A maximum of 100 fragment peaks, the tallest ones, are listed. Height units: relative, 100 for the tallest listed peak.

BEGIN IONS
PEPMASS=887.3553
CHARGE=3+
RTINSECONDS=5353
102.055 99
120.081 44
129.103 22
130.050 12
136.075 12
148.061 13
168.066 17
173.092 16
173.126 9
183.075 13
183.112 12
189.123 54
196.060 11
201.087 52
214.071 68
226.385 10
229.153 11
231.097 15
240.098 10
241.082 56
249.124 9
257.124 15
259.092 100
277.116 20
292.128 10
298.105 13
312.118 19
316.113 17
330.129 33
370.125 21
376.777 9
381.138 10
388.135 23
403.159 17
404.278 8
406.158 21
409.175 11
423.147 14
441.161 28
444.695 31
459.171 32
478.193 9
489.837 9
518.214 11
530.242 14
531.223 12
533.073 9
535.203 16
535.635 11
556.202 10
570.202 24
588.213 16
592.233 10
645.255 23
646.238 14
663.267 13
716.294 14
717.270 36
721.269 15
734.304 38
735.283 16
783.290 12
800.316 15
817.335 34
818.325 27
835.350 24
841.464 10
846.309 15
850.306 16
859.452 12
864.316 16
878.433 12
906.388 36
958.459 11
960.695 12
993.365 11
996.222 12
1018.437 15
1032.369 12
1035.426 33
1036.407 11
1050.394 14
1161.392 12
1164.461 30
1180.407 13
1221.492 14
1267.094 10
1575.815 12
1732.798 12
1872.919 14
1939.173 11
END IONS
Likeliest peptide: QQYQDATAEEEGEFEEEAEEEVA, probability 0.90
Chemical formula: C110H158N26O51
Precursor mass error: -4.8 ppm
Share of listed intensity explained: 39%
Bond coverage: 8 of 22
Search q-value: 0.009
Protein's organism: Homo sapiens
Precursor neutral mass: 2659.044 Da
Order not shown by the fragments: Y3-D5, E11-E21, V22-A23
Labelled peaks: 102.055 imm E | 120.081 imm F | 136.075 imm Y | 189.123 y2 | 240.098 b2-NH3 | 257.124 b2 | 312.118 int. AEE-H2O | 316.113 int. EEG | 330.129 int. AEE | 403.159 b3-NH3 | 406.158 int. EFE | 459.171 int. AEEE | 478.193 int. YQDA | 645.255 b5-H2O | 646.238 b5-NH3 | 663.267 b5 | 716.294 b6-H2O | 717.270 b6-NH3 | 734.304 b6 | 817.335 b7-H2O | 818.325 b7-NH3 | 835.350 b7 | 906.388 b8 | 1035.426 b9 | 1164.461 b10

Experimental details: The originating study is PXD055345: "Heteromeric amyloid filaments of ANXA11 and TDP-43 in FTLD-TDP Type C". In terms of species, the sample is from Homo sapiens. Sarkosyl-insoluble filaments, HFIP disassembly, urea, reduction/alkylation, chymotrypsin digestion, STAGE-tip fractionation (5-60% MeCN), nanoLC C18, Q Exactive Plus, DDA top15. Recorded for this sample: material: prefrontal cortex, sarkosyl-insoluble filament extract; clinical group: FTLD-TDP type C; extract: sarkosyl-insoluble, chymotrypsin digest; fraction: 5. Enzyme: chymotrypsin. How were the spectra acquired? On Q Exactive Plus, using HCD.